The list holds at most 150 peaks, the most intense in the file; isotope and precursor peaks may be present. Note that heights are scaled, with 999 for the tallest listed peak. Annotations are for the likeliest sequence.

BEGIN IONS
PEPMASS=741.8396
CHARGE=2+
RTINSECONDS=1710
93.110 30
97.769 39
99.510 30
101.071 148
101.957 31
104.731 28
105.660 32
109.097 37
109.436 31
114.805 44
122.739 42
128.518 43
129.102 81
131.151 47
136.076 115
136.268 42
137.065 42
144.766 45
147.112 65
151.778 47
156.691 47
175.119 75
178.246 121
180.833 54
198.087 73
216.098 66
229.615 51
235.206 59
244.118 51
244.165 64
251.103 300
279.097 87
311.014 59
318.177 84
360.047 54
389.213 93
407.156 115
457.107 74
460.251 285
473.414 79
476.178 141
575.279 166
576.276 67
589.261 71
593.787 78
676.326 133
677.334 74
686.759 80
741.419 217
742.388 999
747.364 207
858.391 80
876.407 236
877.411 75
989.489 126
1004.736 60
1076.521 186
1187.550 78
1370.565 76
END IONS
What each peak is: 147.112 y1, 318.177 y3, 389.213 y4, 460.251 y5, 575.279 y6, 676.326 y7, 747.364 y8, 876.407 y9, 989.489 y10, 1076.521 y11, 279.097 b2, 407.156 b3, 129.102 y1-H2O, 858.391 y9-H2O, 1187.550 y12-NH3, 593.787 y12-H2O^2, 476.178 b4-H2O, 589.261 b5-H2O, 251.103 a2, 198.087 int. QS-H2O, 216.098 int. QS, 101.071 Imm-Q, 136.076 Imm-Y, 677.334 y7 13C, 877.411 y9 13C
Candidate peptides:
* DYQSLEATDAAGNK (0.99)
PTMs: none
Theoretical neutral mass: 1481.6634 Da
Matched intensity: 52%
Bond coverage: 11 of 13
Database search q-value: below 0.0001
Precursor neutral mass: 1481.665 Da

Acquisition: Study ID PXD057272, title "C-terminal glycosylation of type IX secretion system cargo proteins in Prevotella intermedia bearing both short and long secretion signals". The sample comes from Prevotella intermedia ATCC 25611 = DSM 20706. Digested with trypsin. Instrument | Orbitrap Fusion Lumos.